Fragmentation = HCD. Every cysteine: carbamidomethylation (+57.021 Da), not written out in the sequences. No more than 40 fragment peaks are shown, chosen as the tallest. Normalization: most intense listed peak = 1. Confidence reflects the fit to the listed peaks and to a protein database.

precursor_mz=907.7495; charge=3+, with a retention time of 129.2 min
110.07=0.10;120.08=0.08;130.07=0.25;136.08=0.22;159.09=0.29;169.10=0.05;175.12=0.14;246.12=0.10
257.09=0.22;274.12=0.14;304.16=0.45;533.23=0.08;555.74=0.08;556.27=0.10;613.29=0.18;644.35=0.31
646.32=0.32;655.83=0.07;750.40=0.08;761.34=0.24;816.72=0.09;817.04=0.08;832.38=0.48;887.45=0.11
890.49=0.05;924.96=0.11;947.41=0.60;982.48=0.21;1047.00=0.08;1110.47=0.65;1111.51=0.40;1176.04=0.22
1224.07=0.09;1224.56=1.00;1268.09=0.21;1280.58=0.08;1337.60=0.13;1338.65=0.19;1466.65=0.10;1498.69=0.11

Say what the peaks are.
imm. Y (136.08), imm. W (159.09), y1+ (175.12), a2+ (246.12), b2+ (274.12), y2+ (304.16), y4+ (533.23), y9++ (555.74), y5+ (646.32), y6+ (761.34), y7+ (832.38), y16++ (924.96), y8+ (947.41), y17++ (982.48), y18++ (1047.00), y9+ (1110.47), y19++ (1111.51), y20++ (1176.04), y21++ (1224.56), y22++ (1268.09), y11+ (1280.58), y12+ (1337.60), y13+ (1466.65), b13+ (1498.69)

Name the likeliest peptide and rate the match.
#1 WSPQ[Deamidated]EEDRIIEGGIYDADLNDER (99%)

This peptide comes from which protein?
Cystatin-SA (CST2, P09228), residues 21 to 43.

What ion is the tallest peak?
The ion y21++ accounts for m/z 1224.56: the last 21 residues (PQEEDRIIEGGIYDADLNDER), charge 2+.